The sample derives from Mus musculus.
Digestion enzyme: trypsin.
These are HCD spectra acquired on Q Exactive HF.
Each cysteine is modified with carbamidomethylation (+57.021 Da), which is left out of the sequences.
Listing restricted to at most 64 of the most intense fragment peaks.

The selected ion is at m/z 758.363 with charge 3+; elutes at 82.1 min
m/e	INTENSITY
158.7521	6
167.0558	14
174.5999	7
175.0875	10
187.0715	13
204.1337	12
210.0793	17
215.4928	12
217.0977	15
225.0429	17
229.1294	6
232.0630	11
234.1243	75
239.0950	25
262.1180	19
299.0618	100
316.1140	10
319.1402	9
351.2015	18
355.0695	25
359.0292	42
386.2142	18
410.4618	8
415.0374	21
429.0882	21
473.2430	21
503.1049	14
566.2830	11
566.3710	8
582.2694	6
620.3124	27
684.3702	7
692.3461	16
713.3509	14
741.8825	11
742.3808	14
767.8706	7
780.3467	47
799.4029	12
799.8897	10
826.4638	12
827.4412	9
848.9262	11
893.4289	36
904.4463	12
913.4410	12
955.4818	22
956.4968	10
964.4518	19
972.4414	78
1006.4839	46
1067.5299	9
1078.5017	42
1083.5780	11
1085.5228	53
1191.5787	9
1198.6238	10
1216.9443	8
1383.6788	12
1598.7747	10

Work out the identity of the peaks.
204.1337 (y2), 234.1243 (a2), 262.1180 (b2), 316.1140 (GEE internal), 319.1402 (b3), 351.2015 (y3), 566.2830 (y5), 684.3702 (y12^2), 713.3509 (y6), 741.8825 (y13^2), 742.3808 (y13^2 iso1), 799.4029 (y14^2), 848.9262 (y15^2), 904.4463 (y16-H2O^2), 913.4410 (y16^2), 955.4818 (y8), 1006.4839 (y18^2), 1083.5780 (y9)

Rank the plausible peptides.
* NFGEEVDDGNLKELFSQFGK [99%]

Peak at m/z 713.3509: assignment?
The peak at m/z 713.3509 belongs to y6, i.e. the last 6 residues (FSQFGK), charge 1+.

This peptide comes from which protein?
Polyadenylate-binding protein (Pabpc4, Q6PHQ9), residues 197 to 216.